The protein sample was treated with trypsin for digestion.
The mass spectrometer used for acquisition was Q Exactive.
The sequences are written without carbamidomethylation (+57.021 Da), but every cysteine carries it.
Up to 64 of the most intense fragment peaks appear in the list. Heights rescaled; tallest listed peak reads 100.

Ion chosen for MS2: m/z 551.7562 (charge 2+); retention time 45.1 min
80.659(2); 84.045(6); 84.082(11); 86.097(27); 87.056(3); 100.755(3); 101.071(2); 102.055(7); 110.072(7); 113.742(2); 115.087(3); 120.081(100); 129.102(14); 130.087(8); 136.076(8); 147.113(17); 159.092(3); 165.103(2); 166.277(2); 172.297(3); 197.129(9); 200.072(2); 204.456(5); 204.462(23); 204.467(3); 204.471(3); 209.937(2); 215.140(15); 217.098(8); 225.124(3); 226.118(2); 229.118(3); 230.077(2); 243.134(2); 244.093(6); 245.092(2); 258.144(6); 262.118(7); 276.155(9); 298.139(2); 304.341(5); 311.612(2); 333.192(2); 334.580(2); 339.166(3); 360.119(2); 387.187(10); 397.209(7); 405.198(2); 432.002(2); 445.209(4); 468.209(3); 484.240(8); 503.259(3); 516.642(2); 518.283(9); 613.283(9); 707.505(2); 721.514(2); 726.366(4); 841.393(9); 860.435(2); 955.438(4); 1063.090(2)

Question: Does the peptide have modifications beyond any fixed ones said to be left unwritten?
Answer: Nope.

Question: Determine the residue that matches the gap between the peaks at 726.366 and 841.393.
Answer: They sit 115.027 apart, and that matches aspartate (D) (residue mass 115.027).

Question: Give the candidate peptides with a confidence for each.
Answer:
1) FNDLESSYK | 0.99

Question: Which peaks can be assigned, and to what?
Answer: 147.113 [y1] | 397.209 [y3] | 484.240 [y4] | 613.283 [y5] | 726.366 [y6] | 841.393 [y7] | 955.438 [y8] | 262.118 [b2] | 129.102 [y1-H2O] | 130.087 [y1-NH3] | 298.139 [y5-H2O 2+] | 245.092 [b2-NH3] | 360.119 [b3-NH3] | 215.140 [int. LE-CO] | 225.124 [int. LE-H2O] | 229.118 [int. DL] | 230.077 [int. ND] | 243.134 [int. LE] | 84.045 [Imm-E-H2O] | 84.082 [Imm-K-NH3] | 86.097 [Imm-L/I] | 87.056 [Imm-N] | 102.055 [Imm-E] | 120.081 [Imm-F] | 136.076 [Imm-Y]